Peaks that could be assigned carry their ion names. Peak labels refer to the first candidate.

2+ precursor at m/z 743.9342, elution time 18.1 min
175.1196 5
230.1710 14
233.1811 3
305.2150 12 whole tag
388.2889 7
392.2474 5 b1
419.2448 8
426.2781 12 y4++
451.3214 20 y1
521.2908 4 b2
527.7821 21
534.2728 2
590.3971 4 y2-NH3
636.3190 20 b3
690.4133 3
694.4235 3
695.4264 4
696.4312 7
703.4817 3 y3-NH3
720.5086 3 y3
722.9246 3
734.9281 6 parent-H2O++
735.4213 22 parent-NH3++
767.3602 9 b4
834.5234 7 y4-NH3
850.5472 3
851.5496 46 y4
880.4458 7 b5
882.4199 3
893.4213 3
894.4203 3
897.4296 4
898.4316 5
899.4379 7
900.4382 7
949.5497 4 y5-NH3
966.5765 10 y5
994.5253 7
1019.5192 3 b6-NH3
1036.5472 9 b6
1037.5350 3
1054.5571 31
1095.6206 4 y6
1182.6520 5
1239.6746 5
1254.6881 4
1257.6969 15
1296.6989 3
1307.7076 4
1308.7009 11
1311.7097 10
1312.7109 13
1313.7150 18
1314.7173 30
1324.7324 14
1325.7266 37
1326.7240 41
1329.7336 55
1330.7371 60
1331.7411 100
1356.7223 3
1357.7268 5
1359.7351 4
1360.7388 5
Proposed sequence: [TMTpro]-SEDMLRK[TMTpro], almost certain
Mods: a TMTpro tag on the N-terminus and a TMTpro tag on K7 | Elemental formula: C51[13C]14H113N13[15N]4O19S | Precursor error: +4.6 ppm | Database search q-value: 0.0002 | Source protein: SEC14-like protein 4 (Sec14l4, Q8R0F9) | Observed mass: 1485.854 Da | Order not fixed by the main ion series: none

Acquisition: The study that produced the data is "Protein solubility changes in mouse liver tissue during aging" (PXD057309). This sample is of Mus musculus origin. Sample details: run type: fraction series; material: liver; fraction: 40. The proteins had been digested by trypsin. Fragmentation was carried out by HCD, with Orbitrap Exploris 480 as the instrument.